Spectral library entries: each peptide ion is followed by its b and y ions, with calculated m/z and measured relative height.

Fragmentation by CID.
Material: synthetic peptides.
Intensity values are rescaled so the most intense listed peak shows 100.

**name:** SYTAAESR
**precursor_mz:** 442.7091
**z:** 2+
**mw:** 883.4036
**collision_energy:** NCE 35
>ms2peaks
* 175.119=7.6% "y1"
* 251.103=39.6% "b2"
* 262.151=9.2% "y2"
* 267.138=0.4% "y5++"
* 317.661=6.1% "y6++"
* 352.150=18.6% "b3"
* 391.194=16.2% "y3"
* 399.193=10.7% "y7++"
* 423.187=15.8% "b4"
* 462.231=24.2% "y4"
* 494.225=8.8% "b5"
* 533.268=27.5% "y5"
* 623.267=4.5% "b6"
* 634.315=100.0% "y6"
* 710.299=2.8% "b7"
* 797.379=0.1% "y7"

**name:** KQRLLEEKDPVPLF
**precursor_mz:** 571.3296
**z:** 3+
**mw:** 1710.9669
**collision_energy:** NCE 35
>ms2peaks
* 166.086=2.4% "y1"
* 207.135=0.1% "b3++"
* 257.161=0.1% "b2"
* 279.170=3.9% "y2"
* 320.219=0.9% "b5++"
* 376.223=36.5% "y3"
* 384.740=1.6% "b6++"
* 408.237=0.3% "y7++"
* 413.262=1.5% "b3"
* 449.261=1.1% "b7++"
* 475.292=1.5% "y4"
* 513.309=2.8% "b8++"
* 526.346=0.9% "b4"
* 537.279=0.2% "y9++"
* 619.349=4.1% "b10++"
* 639.430=2.1% "b5"
* 650.363=0.9% "y11++"
* 668.883=100.0% "b11++"
* 687.371=1.0% "y6"
* 717.409=7.4% "b12++"
* 728.414=1.3% "y12++"
* 768.473=2.4% "b6"
* 773.951=70.8% "b13++"
* 792.443=18.0% "y13++"
* 815.466=0.8% "y7"
* 897.515=2.5% "b7"
* 944.509=1.0% "y8"
* 1025.610=0.8% "b8"
* 1073.551=0.4% "y9"
* 1140.637=1.1% "b9"
* 1186.635=0.1% "y10"
* 1237.690=0.1% "b10"
* 1336.758=0.1% "b11"

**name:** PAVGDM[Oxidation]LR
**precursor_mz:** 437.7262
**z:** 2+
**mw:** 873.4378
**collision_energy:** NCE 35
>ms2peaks
* 169.097=45.9% "b2"
* 175.119=3.2% "y1"
* 268.166=17.6% "b3"
* 288.203=2.3% "y2"
* 304.147=0.2% "y5++"
* 325.187=3.3% "b4"
* 353.681=8.6% "y6++"
* 389.200=1.3% "y7++"
* 440.214=0.1% "b5"
* 550.265=9.4% "y4"
* 587.249=0.6% "b6"
* 607.287=69.8% "y5"
* 700.333=2.5% "b7"
* 706.355=100.0% "y6"
* 777.392=22.8% "y7"

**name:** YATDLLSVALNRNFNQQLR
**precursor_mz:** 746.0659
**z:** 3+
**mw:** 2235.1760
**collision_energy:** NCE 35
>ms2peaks
* 235.108=6.0% "b2"
* 288.203=1.7% "y2"
* 336.155=3.5% "b3"
* 403.219=0.9% "y6++"
* 416.262=2.0% "y3"
* 451.182=3.7% "b4"
* 460.241=1.4% "y7++"
* 538.291=3.0% "y8++"
* 544.320=2.1% "y4"
* 564.266=8.6% "b5"
* 595.313=21.3% "y9++"
* 651.855=28.4% "y10++"
* 658.363=6.3% "y5"
* 659.362=15.1% "b12++"
* 677.350=11.1% "b6"
* 687.373=54.0% "y11++"
* 716.383=6.2% "b13++"
* 736.908=37.8% "y12++"
* 764.383=2.1% "b7"
* 780.424=100.0% "y13++"
* 789.917=2.6% "b14++"
* 805.432=2.5% "y6"
* 836.966=91.7% "y14++"
* 863.451=3.6% "b8"
* 919.474=6.9% "y7"
* 934.488=4.6% "b9"
* 974.997=1.5% "b17++"
* 1037.064=13.5% "y18++"
* 1047.572=3.6% "b10"
* 1161.615=0.9% "b11"
* 1189.619=0.4% "y9"
* 1317.716=0.7% "b12"
* 1373.740=0.1% "y11"
* 1431.759=0.3% "b13"
* 1472.808=0.1% "y12"
* 1692.870=0.1% "b15"

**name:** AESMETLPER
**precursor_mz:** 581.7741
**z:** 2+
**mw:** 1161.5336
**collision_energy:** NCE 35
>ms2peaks
* 175.119=1.6% "y1"
* 201.087=11.5% "b2"
* 288.119=5.6% "b3"
* 304.162=1.5% "y2"
* 308.177=0.2% "y5++"
* 372.698=0.3% "y6++"
* 401.214=100.0% "y3"
* 419.159=3.1% "b4"
* 438.218=0.9% "y7++"
* 481.734=22.8% "y8++"
* 514.298=23.3% "y4"
* 546.255=4.2% "y9++"
* 548.202=11.9% "b5"
* 615.346=34.4% "y5"
* 649.250=10.4% "b6"
* 744.389=57.8% "y6"
* 762.334=44.0% "b7"
* 859.387=0.7% "b8"
* 875.429=9.6% "y7"
* 962.461=35.9% "y8"
* 988.429=1.8% "b9"
* 1091.504=0.2% "y9"